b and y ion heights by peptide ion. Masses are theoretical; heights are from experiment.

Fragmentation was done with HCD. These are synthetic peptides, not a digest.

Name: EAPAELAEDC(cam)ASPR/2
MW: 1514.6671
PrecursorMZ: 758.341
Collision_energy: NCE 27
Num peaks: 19
201.09 4 b2
272.17 10 y2
298.14 28 b3
359.20 6 y3
369.18 3 b4
430.24 2 y4
498.22 5 b5
590.27 8 y5
611.30 8 b6
658.30 100 y12++
682.34 3 b7
693.82 3 y13++
705.30 14 y6
834.34 26 y7
905.38 50 y8
1018.46 28 y9
1147.50 18 y10
1218.54 9 y11
1315.59 7 y12

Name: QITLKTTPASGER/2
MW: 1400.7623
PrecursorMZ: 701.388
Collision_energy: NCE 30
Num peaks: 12
175.12 9 y1
242.15 23 b2
304.16 5 y2
343.20 18 b3
473.75 14 y9++
580.82 32 y11++
616.30 45 y6
637.36 9 y12++
717.35 36 y7
818.40 100 y8
946.50 50 y9
1160.63 36 y11

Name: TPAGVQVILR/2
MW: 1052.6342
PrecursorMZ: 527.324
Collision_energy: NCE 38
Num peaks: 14
175.12 23 y1
199.11 34 b2
270.14 13 b3
288.20 9 y2
327.17 11 b4
401.29 14 y3
426.23 3 b5
476.80 34 y9++
500.36 23 y4
628.41 52 y5
727.48 15 y6
784.50 90 y7
855.54 100 y8
952.59 10 y9